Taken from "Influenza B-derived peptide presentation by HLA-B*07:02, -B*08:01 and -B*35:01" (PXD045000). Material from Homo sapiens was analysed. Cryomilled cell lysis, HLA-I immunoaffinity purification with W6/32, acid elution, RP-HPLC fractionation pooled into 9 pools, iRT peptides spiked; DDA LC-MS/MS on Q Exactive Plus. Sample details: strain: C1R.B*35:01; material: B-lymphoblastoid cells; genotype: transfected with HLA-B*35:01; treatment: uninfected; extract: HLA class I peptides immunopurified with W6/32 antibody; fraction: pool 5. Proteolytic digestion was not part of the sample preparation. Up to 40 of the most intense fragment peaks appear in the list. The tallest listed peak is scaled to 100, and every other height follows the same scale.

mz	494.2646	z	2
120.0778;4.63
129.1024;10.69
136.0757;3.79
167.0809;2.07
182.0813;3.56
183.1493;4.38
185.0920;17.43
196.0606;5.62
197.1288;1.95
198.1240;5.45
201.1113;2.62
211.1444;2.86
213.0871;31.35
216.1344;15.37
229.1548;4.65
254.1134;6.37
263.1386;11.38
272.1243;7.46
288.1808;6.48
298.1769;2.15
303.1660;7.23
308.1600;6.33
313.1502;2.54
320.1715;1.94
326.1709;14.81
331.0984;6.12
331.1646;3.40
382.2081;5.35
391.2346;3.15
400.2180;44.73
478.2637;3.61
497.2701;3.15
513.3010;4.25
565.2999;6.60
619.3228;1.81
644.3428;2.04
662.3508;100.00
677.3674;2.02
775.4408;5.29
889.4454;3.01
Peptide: DPLPSSKPF
Chance of being right: 0.99
Formula: C46H70N10O14
Precursor error: +7.4 ppm
Share of listed intensity explained: 80%
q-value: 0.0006
Neutral mass: 986.515 Da
Stretches of unproven order: D1-P2, P8-F9
Peak annotations:
183.1493: PL-CO internal
185.0920: a2
198.1240: SK-H2O internal
211.1444: PL internal
213.0871: b2
216.1344: SK internal
254.1134: PSS-H2O internal
263.1386: y2
272.1243: PSS internal
298.1769: a3
303.1660: SSK internal
308.1600: b3-H2O
326.1709: b3
391.2346: y3
400.2180: PSSK internal
478.2637: y4
497.2701: PSSKP internal
565.2999: y5
644.3428: y6-H2O
662.3508: y6
775.4408: y7